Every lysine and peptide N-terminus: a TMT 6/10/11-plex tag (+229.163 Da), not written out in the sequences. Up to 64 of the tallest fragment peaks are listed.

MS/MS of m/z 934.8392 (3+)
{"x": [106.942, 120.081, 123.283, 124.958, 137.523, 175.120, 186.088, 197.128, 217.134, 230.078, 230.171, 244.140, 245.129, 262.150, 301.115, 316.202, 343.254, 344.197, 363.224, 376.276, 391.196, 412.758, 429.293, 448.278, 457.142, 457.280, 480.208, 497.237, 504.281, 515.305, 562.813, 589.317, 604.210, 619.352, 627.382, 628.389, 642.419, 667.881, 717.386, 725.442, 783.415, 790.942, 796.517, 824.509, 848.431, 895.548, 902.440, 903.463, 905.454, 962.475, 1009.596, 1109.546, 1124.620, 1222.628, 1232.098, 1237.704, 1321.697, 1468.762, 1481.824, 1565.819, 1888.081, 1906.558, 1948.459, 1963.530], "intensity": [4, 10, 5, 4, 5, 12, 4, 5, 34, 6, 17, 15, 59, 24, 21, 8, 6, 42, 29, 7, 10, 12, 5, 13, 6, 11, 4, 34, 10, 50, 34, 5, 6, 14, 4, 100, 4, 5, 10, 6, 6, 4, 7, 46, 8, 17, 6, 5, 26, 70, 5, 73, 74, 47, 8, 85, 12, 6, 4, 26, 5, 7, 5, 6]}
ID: IGDIPVANDLPFVLFGGMNVLESR [fairly high, 90%]
Modifications: only the fixed ones
Formula: C125[13C]4H205N30[15N]O36S
Calculated mass: 2801.4989 Da
Precursor mass error: -1.1 ppm
Intensity explained: 79%
Bonds covered: 21 of 23
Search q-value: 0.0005
Precursor neutral mass: 2801.496 Da
Fragment matches: 175.12 = y1, 262.15 = y2, 391.20 = y3, 504.28 = y4, 717.39 = y6, 848.43 = y7, 905.45 = y8, 962.48 = y9, 1109.55 = y10, 1222.63 = y11, 1321.70 = y12, 1468.76 = y13, 1565.82 = y14, 783.42 = y14^2, 343.25 = b1, 515.31 = b3, 628.39 = b4, 725.44 = b5, 824.51 = b6, 895.55 = b7, 1009.60 = b8, 1124.62 = b9, 1237.70 = b10, 1481.82 = b12, 244.14 = y2-H2O, 245.13 = y2-NH3, 796.52 = a6, 186.09 = AN internal, 197.13 = PV internal, 230.08 = ND internal, 301.12 = AND internal, 344.20 = PFV internal, 457.28 = LPFV internal, 497.24 = PVAND internal, 120.08 = Imm-F, 230.17 = cleaved tag

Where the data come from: Proteins were digested with trypsin. Fragment ions were generated by HCD.